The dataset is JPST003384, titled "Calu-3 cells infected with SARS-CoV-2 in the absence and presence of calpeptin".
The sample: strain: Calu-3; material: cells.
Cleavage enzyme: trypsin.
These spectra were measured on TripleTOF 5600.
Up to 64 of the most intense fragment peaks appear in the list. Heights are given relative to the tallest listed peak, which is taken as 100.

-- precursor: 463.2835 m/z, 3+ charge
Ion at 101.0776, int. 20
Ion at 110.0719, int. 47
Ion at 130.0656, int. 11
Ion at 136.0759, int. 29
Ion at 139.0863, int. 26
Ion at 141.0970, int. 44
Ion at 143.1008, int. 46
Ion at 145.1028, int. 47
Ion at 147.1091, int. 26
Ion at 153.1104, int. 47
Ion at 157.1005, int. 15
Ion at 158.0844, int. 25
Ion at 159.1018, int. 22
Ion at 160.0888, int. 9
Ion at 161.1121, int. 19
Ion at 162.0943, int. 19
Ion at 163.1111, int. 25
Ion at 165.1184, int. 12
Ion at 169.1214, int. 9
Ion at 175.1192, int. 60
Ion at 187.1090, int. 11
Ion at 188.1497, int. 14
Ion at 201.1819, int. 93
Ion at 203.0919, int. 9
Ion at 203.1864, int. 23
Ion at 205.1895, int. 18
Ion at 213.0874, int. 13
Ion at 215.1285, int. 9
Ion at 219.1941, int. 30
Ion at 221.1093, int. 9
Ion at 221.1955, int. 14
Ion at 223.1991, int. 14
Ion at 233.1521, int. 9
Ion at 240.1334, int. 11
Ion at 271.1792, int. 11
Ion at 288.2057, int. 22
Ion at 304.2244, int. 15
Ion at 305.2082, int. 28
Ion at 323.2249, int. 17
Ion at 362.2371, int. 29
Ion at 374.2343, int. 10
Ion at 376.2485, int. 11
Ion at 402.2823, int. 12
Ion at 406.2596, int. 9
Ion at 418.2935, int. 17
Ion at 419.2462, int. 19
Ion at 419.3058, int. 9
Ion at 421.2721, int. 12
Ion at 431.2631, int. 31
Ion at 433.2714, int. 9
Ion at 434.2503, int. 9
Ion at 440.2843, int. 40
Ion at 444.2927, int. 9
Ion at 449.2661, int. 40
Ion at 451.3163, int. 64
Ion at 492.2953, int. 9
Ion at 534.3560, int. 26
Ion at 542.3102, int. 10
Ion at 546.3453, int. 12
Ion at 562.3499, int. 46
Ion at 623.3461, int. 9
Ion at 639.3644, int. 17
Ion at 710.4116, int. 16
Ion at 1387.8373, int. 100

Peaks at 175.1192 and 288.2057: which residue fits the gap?
The spacing comes out at 113.0865. That corresponds to leucine or isoleucine (L/I), residue mass 113.0841.

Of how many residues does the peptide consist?
10 amino acid residues.

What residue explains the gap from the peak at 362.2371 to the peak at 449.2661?
The interval measures 87.0290 and matches serine (S), residue mass 87.0320.

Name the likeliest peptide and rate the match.
(itraq8)-GSLVAPDRLR, 0.95

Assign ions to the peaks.
y1	175.12
y2-17	271.18
y2	288.21
b1	362.24
a2	421.27
b2	449.27
a3	534.36
y4-17	542.31
b3	562.35
y5-17	639.36
precursor	1387.84

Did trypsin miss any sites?
Cleavage did not occur after R8; the total is 1.

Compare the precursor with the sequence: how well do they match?
The calculated m/z equals 463.2823; accordingly, the error equals +2.6 ppm.

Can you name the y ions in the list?
y1 and y2.

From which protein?
Alanine--tRNA ligase, cytoplasmic (AARS1, P49588), residues 626 to 635.